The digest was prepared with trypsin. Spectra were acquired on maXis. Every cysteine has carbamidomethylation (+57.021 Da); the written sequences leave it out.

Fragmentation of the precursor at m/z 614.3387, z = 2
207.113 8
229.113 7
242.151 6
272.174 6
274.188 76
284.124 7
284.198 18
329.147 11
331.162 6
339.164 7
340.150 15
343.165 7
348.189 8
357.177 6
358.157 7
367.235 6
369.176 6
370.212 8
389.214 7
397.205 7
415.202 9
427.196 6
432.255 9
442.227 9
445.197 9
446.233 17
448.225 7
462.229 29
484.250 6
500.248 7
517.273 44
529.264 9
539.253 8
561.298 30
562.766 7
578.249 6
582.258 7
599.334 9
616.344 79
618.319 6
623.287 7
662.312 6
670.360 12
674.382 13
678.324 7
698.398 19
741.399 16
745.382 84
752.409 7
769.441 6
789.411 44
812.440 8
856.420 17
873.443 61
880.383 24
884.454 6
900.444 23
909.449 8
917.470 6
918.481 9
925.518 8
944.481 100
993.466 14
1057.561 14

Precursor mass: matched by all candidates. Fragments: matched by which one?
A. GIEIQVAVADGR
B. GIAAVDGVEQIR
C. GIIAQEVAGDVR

C, namely GIIAQEVAGDVR.

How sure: confident
Interpreted peaks: 274.188 y2 | 284.198 b3 | 329.147 internal AQE | 339.164 internal QEV-H2O | 357.177 internal QEV | 389.214 y3 | 442.227 internal IAQE | 446.233 y4 | 500.248 y5-NH3 | 517.273 y5 | 616.344 y6 | 745.382 y7 | 856.420 y8-NH3 | 873.443 y8 | 944.481 y9 | 1057.561 y10